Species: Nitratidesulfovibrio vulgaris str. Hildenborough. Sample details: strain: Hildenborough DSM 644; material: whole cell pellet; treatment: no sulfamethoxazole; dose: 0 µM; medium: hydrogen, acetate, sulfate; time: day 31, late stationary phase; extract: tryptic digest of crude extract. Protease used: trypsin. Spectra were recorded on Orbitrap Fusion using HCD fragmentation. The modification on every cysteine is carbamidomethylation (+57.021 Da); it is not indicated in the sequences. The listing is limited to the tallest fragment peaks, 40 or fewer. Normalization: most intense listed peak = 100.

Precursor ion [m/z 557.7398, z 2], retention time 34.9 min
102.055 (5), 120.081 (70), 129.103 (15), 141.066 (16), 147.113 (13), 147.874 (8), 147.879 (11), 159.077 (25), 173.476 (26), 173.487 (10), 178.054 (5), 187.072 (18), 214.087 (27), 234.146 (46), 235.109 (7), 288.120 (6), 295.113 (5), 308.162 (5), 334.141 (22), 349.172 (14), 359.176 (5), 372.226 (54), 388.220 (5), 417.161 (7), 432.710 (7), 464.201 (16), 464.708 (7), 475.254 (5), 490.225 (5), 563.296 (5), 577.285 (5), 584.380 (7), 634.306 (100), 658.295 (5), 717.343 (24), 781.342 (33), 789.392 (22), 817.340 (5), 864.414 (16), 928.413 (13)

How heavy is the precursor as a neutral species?
1113.465 Da [(m/z − 1.00728) × 2].

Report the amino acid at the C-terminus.
That is lysine (K).

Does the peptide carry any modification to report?
Yes, as follows: oxidation on M4.

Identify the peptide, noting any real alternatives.
ADFM(ox)GLDDSK 0.99

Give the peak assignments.
* 120.081 = Imm-F
* 129.103 = y1-H2O
* 147.113 = y1
* 159.077 = a2
* 187.072 = b2
* 234.146 = y2
* 295.113 = int FM(ox)
* 334.141 = b3
* 349.172 = y3
* 432.710 = y8-CH4SO++
* 464.201 = y4
* 464.708 = y8++
* 577.285 = y5
* 634.306 = y6
* 717.343 = y7-CH4SO
* 781.342 = y7
* 817.340 = b8-CH4SO
* 864.414 = y8-CH4SO
* 928.413 = y8

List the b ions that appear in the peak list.
b2 and b3.

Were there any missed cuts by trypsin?
Zero.

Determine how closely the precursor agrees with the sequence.
The deviation from the calculated m/z of 557.7397 is +0.2 ppm.

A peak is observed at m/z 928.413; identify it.
Ion y8 is the peak at m/z 928.413: the last 8 residues (FMGLDDSK), charge 1+.